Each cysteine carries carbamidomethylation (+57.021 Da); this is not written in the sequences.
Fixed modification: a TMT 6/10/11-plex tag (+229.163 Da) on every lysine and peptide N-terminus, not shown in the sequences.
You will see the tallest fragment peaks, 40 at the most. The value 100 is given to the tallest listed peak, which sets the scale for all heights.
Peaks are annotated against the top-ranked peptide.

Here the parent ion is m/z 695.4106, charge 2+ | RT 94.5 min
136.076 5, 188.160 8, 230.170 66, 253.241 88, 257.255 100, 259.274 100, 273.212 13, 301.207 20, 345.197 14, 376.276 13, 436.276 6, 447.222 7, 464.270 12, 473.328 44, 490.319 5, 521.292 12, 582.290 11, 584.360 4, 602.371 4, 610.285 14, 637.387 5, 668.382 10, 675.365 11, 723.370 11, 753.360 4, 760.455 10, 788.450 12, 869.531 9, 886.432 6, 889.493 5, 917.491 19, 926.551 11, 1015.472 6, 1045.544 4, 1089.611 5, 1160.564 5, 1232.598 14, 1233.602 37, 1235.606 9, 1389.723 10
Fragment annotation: 376.276 -> y1; 473.328 -> y2; 602.371 -> y3; 869.531 -> y6; 926.551 -> y7; 1089.611 -> y8; 301.207 -> b1; 464.270 -> b2; 521.292 -> b3; 675.365 -> b5; 788.450 -> b6; 917.491 -> b7; 584.360 -> y3-18; 273.212 -> a1; 436.276 -> a2; 760.455 -> a6; 889.493 -> a7; 136.076 -> Imm-Y; 230.170 -> intact tag
Candidate peptides:
  AYGPGLEPK, probability 0.99
Mods: only the fixed ones
Monoisotopic mass: 1388.8069 Da
Precursor mass error: -0.2 ppm
Explained intensity: 38%
Bond coverage: 7 of 8
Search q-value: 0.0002
Neutral mass: 1388.807 Da
Stretches of unproven order: P4-G5

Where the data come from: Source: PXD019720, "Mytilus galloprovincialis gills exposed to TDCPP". Sample origin: Mytilus galloprovincialis. Experimental condition: run type: fraction series; material: gills; mixed conditions: control, solvent control (acetone) and TDCPP 10 µg/L at 7 and 28 days; extract: high pH reversed-phase peptide fraction; fraction: fraction 7. Digestion was done with trypsin. MS instrument: LTQ Orbitrap Elite.